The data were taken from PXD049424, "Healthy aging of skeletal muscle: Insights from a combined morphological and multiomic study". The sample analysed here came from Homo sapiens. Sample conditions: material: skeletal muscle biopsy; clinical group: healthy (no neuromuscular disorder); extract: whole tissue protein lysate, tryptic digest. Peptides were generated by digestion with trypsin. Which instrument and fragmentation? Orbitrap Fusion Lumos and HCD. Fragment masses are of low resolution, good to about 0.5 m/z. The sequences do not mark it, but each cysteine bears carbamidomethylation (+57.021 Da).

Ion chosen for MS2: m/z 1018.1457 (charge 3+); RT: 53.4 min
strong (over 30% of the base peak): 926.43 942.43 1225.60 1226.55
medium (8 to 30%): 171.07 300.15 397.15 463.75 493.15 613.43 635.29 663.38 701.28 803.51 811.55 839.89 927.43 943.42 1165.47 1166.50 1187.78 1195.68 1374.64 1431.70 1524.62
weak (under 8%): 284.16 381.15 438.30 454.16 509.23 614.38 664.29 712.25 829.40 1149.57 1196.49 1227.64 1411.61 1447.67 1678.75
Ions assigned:
701.28	y7
829.40	y9
942.43	y10
1225.60	y13
613.43	y13(2+)
1411.61	y15
1524.62	y16
811.55	y17(2+)
1678.75	y18
839.89	y18(2+)
1195.68	y25(2+)
171.07	b2
284.16	b3
438.30	b5
663.38	b8
1374.64	b15
1431.70	b16
635.29	a8
664.29	b8 isotope
943.42	y10 isotope
1226.55	y13 isotope
First choice: GLP[+15.9949]GPPGAPGPQGFQGPP[+15.9949]GEPGEP[+15.9949]GASGPMGPR (30%); or GLP[+15.9949]GPPGAPGPQGFQGP[+15.9949]PGEP[+15.9949]GEPGASGPMGPR (10%)
These differ only in where the modification sits.
Observed mass: 3051.415 Da